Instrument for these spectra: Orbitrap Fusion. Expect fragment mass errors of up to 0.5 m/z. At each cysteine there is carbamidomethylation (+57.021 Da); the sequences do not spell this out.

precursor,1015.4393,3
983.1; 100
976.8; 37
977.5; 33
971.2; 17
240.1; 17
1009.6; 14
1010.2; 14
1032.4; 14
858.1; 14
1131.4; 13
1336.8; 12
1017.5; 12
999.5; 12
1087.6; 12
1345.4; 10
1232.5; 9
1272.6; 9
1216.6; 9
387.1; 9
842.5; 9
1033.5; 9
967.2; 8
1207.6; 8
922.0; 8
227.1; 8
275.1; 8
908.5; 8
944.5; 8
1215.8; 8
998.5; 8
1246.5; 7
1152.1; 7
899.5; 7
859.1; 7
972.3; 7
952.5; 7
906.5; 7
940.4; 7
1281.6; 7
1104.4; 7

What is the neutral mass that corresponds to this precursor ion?
3043.296 Da, where the mass equals 3 times (m/z − 1.00728).

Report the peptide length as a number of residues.
It contains 25 residues.

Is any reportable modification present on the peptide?
Yes, this peptide has phosphorylation on S18.

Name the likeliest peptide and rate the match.
* EKEEKESEDKPEIEDVGS(ph)DEEEEKK [firm]

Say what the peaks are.
240.1 b2-H2O
275.1 y2
858.1 y15-H3PO4²⁺ or y14²⁺
899.5 b15-H2O²⁺
906.5 y7
908.5 b15²⁺
922.0 y16-H3PO4²⁺
971.2 y16²⁺
977.5 b17-H2O²⁺
983.1 prec-H3PO4³⁺
1009.6 prec-H2O³⁺
1032.4 y9-H3PO4
1033.5 y9-H3PO4 13C
1087.6 y19-H3PO4²⁺ or b9-NH3
1104.4 b9
1131.4 y10-H3PO4
1152.1 y20-H3PO4²⁺
1207.6 b21-H3PO4²⁺
1232.5 b10
1246.5 y11-H3PO4
1336.8 b23-H3PO4²⁺
1345.4 y23-H3PO4²⁺

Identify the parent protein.
Heat shock protein HSP 90-alpha (HSP90AA1, P07900), residues 246 to 270.

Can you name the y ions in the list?
y2, y7 and y16.

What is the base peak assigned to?
The peak at m/z 983.1 is assigned to prec-H3PO4³⁺, which represents the whole peptide after loss of phosphoric acid.

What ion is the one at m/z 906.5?
mz=906.5; ion=y7; description=the last 7 residues (DEEEEKK), charge 1+